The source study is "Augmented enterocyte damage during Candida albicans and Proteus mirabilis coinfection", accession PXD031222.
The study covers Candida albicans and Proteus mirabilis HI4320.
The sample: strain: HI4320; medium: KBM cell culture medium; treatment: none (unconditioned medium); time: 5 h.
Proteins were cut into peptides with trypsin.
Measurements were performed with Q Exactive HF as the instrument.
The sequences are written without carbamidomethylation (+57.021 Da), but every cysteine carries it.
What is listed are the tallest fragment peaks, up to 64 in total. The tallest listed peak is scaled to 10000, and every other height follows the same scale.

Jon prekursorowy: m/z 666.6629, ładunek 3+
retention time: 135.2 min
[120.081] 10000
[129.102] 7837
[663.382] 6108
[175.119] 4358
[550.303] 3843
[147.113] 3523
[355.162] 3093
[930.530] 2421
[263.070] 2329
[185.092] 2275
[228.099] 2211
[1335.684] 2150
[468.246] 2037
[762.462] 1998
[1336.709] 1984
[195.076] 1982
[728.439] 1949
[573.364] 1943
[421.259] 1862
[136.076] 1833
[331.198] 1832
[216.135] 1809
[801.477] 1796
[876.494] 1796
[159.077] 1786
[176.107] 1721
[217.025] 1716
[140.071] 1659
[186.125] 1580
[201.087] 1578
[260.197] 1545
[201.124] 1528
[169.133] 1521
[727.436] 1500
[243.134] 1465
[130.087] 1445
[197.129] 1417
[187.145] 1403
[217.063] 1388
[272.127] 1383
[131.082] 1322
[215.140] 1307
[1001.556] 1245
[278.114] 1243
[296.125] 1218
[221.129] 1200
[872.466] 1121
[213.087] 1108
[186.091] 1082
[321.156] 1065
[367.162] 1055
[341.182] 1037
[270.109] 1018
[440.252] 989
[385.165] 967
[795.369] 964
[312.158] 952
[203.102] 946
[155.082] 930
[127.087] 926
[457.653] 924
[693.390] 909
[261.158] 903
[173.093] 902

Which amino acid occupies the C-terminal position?
Arginine, symbol R.

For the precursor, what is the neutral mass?
Subtract 1.00728 from the m/z and multiply the result by 3: 1996.967 Da.

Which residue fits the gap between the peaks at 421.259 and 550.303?
The step is 129.044; glutamate (E) has residue mass 129.043 and matches it.

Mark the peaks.
| m/z | ion |
|---|---|
| 175.119 | y1+ |
| 421.259 | y3+ |
| 550.303 | y4+ |
| 663.382 | y5+ |
| 762.462 | y6+ |
| 876.494 | y7+ |
| 1335.684 | y11+ |
| 263.070 | b2+ |
| 120.081 | immonium F |

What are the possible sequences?
M(ox)DNASKPSFQNVLEFVR (confident, 99%)

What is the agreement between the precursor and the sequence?
The calculated m/z equals 666.6632; accordingly, the error equals -0.4 ppm.

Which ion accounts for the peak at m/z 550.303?
That's y4+ at m/z 550.303, in other words the last 4 residues (EFVR), charge 1+.